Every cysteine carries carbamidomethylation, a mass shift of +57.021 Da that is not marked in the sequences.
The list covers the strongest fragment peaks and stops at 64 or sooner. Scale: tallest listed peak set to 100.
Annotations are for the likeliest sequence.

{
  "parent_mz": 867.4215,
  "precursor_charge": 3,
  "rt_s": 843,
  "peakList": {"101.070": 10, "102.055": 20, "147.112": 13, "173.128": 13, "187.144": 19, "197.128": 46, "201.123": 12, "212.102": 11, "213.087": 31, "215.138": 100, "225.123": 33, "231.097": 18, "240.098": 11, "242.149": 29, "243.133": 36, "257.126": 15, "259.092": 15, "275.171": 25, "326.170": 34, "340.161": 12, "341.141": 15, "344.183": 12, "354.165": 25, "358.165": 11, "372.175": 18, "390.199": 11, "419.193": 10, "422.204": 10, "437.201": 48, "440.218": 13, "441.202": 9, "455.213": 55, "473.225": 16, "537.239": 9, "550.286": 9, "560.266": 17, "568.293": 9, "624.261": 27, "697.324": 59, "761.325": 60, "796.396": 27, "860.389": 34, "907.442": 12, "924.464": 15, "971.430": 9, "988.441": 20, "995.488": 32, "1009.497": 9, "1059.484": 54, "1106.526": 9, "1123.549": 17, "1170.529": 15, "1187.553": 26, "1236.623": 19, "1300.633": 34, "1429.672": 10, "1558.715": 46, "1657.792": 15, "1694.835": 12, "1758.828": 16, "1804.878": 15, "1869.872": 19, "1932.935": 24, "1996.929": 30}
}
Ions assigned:
y1 147.112
y3 275.171
y4 390.199
y5 537.239
y6 624.261
y7 761.325
y8 860.389
y9 988.441
y10 1059.484
y11 1187.553
y13 1429.672
y14 1558.715
y15 1657.792
y16 1758.828
b2 243.133
b3 372.175
b4 473.225
b11 1300.633
y2-NH3 201.123
y6-CH4SO 560.266
y7-CH4SO 697.324
y8-CH4SO 796.396
y9-NH3 971.430
y10-CH4SO 995.488
y11-CH4SO 1123.549
y11-NH3 1170.529
y12-CH4SO 1236.623
y16-CH4SO 1694.835
y17-NH3 1869.872
y18-H2O 1996.929
y20-NH3++ 1106.526
b2-H2O 225.123
b3-H2O 354.165
b4-H2O 455.213
b5-H2O 568.293
a1 102.055
a2 215.138
a3 344.183
int. ET-H2O 213.087
int. ET 231.097
int. LQ 242.149
int. QQ 257.126
int. EE 259.092
immonium Q 101.070
Interpretation: ELETLQQTVEELQAQVHSM[Oxidation]DGAK
Probability correct: 0.99
Mods: oxidation on M19; Chemical formula: C108H178N30O42S; Theoretical neutral mass: 2599.2436 Da; Error: -0.3 ppm; Explained intensity: 77%; Cleavages seen: 18 of 22

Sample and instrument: The digestion used trypsin. Instrument = Orbitrap Fusion Lumos.